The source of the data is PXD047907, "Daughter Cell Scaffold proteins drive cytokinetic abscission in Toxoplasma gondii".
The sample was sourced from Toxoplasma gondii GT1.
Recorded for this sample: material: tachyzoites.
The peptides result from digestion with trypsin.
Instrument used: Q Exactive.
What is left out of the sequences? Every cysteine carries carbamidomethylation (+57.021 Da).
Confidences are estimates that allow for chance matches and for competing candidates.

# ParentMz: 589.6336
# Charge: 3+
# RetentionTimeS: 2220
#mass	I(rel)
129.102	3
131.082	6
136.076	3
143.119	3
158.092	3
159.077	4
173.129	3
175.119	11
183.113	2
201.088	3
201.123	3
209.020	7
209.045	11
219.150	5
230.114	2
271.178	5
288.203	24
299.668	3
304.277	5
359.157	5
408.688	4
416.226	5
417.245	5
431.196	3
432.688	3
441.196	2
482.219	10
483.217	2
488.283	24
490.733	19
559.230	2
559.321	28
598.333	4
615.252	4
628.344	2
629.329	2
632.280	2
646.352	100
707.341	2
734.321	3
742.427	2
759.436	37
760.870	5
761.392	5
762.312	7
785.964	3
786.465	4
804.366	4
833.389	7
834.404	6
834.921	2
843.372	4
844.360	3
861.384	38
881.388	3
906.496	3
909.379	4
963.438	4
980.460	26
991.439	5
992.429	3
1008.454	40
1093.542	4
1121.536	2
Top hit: VFDRDGNGFISAAELR
How sure: 0.99
Lower-ranked matches: none
Mods: none; Elemental formula: C77H119N23O25; Intensity explained: 75%; Backbone bonds with an ion: 11 of 15; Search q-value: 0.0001; Taxon: Toxoplasma gondii; Residues whose order the peaks leave open: D3-N7
Matched peaks: 131.082 SA-CO internal, 158.092 y1-NH3, 159.077 SA internal, 173.129 IS-CO internal, 175.119 y1, 183.113 IS-H2O internal, 201.088 AE internal, 201.123 IS internal, 219.150 a2, 230.114 SAA internal, 271.178 y2-NH3, 288.203 y2, 359.157 SAAE internal, 417.245 y3, 431.196 b8^2+, 488.283 y4, 559.321 y5, 628.344 y6-H2O, 629.329 y6-NH3, 646.352 y6, 759.436 y7, 760.870 y14^2+, 804.366 b7, 833.389 a8, 834.404 y15^2+, 843.372 b8-H2O, 844.360 b8-NH3, 861.384 b8, 906.496 y8, 980.460 a9, 1008.454 b9, 1093.542 a10, 1121.536 b10